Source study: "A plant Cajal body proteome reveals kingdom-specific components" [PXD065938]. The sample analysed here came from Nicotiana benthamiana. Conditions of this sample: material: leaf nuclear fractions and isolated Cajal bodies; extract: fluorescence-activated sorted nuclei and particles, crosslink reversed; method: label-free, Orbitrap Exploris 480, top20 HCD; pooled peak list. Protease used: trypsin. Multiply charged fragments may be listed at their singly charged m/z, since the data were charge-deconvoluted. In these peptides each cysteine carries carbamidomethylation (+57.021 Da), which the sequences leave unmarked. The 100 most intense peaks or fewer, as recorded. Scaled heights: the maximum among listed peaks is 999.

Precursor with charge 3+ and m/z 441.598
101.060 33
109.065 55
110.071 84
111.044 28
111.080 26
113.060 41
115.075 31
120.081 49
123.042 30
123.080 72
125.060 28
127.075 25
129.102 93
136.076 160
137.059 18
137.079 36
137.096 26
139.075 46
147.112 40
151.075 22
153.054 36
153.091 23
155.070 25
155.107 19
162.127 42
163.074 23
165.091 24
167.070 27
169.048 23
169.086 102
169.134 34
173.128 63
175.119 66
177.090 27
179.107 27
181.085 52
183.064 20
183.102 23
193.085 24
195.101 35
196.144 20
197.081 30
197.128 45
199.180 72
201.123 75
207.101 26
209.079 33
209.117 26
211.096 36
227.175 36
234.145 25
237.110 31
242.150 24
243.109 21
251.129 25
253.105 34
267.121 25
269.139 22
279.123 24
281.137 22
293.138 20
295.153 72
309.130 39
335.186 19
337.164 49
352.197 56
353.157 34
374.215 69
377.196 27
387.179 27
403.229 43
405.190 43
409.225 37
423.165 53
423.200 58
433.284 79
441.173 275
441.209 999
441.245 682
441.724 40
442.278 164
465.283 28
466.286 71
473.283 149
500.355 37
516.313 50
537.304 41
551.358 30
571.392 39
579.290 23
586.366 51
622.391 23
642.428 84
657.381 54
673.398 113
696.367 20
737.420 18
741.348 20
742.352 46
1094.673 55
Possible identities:
#1 [Delta:H(2)C(2)]-DKPVALSIVQAR: speculative, 30%
#2 other: fair, 70%
Measured neutral mass: 1321.772 Da
Annotated peaks: 473.283 -> y4; 673.398 -> y6; 466.286 -> b9-H2O++; 374.215 -> y3; 175.119 -> y1; 586.366 -> y5; 537.304 -> b5; 242.150 -> a2; 737.420 -> b7